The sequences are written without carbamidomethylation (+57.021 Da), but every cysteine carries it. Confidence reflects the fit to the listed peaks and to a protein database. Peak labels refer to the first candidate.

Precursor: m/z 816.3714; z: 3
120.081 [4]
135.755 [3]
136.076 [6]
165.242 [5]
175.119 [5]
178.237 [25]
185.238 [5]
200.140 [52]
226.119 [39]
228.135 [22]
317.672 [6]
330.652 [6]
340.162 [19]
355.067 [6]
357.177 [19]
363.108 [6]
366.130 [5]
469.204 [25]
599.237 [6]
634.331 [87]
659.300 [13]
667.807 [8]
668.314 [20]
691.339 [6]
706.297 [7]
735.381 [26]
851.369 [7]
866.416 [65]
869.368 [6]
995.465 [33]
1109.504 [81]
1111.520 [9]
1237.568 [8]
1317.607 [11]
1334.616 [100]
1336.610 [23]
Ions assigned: 175.119 (y1 +R) | 634.331 (y5) | 317.672 (y5 2+) | 735.381 (y6 +T) | 866.416 (y7 +M) | 995.465 (y8 +E) | 1109.504 (y9 +N) | 1237.568 (y10 +Q) | 1334.616 (y11 +P) | 667.807 (y11 2+) | 228.135 (b2 +NI) | 357.177 (b3 +E) | 706.297 (b6 +FDS) | 869.368 (b7 +Y) | 1317.607 (y11-NH3) | 659.300 (y11-NH3 2+) | 851.369 (b7-H2O) | 200.140 (a2) | 226.119 (int. PQ) | 340.162 (int. PQN) | 366.130 (int. DSY) | 469.204 (int. PQNE) | 120.081 (Imm-F) | 136.076 (Imm-Y)
Best candidate: NIEFDSYMIPQNEMTPTNFR, probability 99%
Mods: none
Molecular formula: C107H159N27O35S2
Explained intensity: 84%
Bonds covered: 12 of 19
Order not fixed by the main ion series: N1-I2, F4-S6, M8-I9, P16-F19

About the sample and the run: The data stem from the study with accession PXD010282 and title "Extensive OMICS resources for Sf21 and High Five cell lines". Species in the dataset: Spodoptera frugiperda and Trichoplusia ni. Experimental condition: strain: High Five; material: cells; extract: tryptic peptides, high pH reversed-phase prefractionated; method: MaxQuant Andromeda peak list, HCD FTMS. The proteins were cleaved with trypsin. The software merged each recognised isotope cluster into one peak at charge 1.